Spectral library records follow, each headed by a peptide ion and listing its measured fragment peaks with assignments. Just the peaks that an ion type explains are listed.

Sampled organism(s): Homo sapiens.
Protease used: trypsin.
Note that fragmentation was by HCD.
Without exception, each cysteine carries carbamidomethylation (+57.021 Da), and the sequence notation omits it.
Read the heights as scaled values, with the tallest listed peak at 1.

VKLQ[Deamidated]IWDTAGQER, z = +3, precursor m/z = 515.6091
(145.098 | 0.07) internal TA-CO
(159.092 | 0.29) Imm-W
(173.093 | 0.05) internal TA
(175.120 | 0.13) y1
(215.140 | 0.09) internal LQ[Deamidated]-CO
(217.083 | 0.05) internal DT
(228.172 | 0.11) b2
(243.134 | 0.16) internal LQ[Deamidated]
(300.172 | 0.07) internal IW
(302.115 | 0.05) internal WD
(304.164 | 0.07) y2
(341.257 | 0.02) b3
(356.220 | 0.08) internal LQ[Deamidated]I
(415.196 | 0.05) y3-NH3
(432.223 | 0.07) y3
(470.298 | 0.05) b4
(472.218 | 0.03) y4-NH3
(484.316 | 0.05) internal KLQ[Deamidated]I
(489.244 | 1.00) y4
(560.280 | 0.44) y5
(583.384 | 0.12) b5
(661.329 | 0.17) y6
(758.339 | 0.12) y7-H2O
(776.357 | 0.15) y7
(884.496 | 0.07) b7
(944.427 | 0.07) y8-H2O
Confidence: secure

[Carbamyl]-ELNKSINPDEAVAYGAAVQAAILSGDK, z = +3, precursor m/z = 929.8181
(101.072 | 0.28) Imm-Q
(129.103 | 0.36) y1-H2O
(136.076 | 1.00) Imm-Y
(147.114 | 0.41) y1
(171.114 | 0.31) internal AV
(173.129 | 0.26) internal SI-CO
(201.124 | 0.31) internal SI
(213.088 | 0.26) internal PD
(342.130 | 0.45) internal PDE
(406.194 | 0.38) y4
(519.285 | 0.31) y5
(627.802 | 0.34) b11++
(628.301 | 0.39) b11++ isotope
(774.444 | 0.44) y8
(842.441 | 0.39) b7
(902.494 | 0.58) y9
(1001.569 | 0.56) y10
(1072.605 | 0.41) y11
(1143.645 | 0.44) y12
(1200.666 | 0.69) y13
(1363.737 | 0.31) y14
(1434.760 | 0.36) y15
Confidence: secure